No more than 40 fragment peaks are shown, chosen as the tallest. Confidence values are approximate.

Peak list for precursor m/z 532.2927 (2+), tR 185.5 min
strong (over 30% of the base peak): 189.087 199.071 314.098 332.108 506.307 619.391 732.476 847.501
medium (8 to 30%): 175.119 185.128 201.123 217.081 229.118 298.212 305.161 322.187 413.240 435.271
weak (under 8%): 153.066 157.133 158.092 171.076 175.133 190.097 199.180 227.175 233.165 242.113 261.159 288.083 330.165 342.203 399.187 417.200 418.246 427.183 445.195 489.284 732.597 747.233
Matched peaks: none
Candidate peptides: no reliable match

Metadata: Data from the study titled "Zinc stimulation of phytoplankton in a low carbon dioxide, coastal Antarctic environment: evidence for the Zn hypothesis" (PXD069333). Proteins were digested with trypsin. Recorded on Orbitrap Fusion.